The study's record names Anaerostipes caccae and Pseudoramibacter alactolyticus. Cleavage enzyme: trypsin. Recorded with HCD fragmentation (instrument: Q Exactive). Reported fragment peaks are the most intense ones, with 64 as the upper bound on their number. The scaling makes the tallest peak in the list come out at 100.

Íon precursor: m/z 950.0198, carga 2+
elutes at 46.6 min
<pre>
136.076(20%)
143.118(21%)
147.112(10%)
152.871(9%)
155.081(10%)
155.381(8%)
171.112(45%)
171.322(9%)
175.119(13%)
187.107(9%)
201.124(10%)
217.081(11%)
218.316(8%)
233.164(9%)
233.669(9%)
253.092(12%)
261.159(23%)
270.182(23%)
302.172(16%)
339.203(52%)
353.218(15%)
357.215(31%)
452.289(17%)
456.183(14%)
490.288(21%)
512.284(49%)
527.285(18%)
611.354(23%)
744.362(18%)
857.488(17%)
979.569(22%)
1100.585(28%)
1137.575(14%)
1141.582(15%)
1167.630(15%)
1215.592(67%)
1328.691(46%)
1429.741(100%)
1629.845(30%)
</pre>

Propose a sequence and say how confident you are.
AVVSITIDNEFVVHDIK 99%

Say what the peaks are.
143.118  a2
147.112  y1
171.112  b2
187.107  internal VS
201.124  internal SI
253.092  internal HD
270.182  b3
302.172  internal SIT
339.203  b4-H2O
357.215  b4
452.289  b5-H2O
512.284  y4
611.354  y5
857.488  y7
1100.585  y9
1215.592  y10
1328.691  y11
1429.741  y12
1629.845  y14

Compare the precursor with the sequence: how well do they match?
The calculated m/z is 950.0147, so the error is +5.3 ppm.